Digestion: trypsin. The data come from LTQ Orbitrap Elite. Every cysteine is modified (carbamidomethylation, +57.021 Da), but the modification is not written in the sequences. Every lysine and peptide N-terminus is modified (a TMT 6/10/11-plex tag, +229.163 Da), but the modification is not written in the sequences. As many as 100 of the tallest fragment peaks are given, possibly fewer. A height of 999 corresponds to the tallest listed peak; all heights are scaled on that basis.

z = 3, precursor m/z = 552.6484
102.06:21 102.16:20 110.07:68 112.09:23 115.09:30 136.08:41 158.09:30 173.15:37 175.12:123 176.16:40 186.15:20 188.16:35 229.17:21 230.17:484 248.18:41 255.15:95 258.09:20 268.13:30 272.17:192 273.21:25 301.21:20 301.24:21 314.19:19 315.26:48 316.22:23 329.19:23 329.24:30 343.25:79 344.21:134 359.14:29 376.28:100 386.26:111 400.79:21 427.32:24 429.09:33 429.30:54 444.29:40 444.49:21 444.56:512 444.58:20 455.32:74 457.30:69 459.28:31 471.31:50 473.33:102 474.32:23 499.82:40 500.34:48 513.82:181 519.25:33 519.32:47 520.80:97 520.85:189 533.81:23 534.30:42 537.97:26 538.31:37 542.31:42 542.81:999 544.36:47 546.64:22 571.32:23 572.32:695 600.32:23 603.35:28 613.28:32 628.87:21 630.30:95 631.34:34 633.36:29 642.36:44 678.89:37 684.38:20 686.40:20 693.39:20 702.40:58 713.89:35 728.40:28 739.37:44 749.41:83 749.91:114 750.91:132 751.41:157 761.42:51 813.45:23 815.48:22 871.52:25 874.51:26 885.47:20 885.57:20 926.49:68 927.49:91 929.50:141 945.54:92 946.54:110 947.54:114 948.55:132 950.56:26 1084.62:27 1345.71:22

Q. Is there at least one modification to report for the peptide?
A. Nope.

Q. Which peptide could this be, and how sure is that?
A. NIDPKPCTPR
Assignment confidence: 99%
Could also be: none in contention

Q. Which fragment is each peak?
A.
y7²⁺	542.81
b3	572.32
whole tag	230.17
y2	272.17
b5²⁺	513.82
b1	344.21
y1	175.12
y5	630.30
y2-NH3	255.15
b2	457.30
a2	429.30
b7²⁺	642.36
y7-NH3²⁺	534.30
y5-NH3	613.28
y1-NH3	158.09
int. PCT	359.14
b7-H2O²⁺	633.36
y7	1084.62
int. PKPCT	813.45
imm. R-NH3	112.09
y8²⁺	600.32
a1	316.22
y7-H2O²⁺	533.81
p-H2O³⁺	546.64

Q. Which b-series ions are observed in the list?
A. b1, b2, b3, b5 and b7.

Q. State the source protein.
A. DAZ associated protein 1 (Dazap1, A0A8I6ANV1), residues 110 to 119.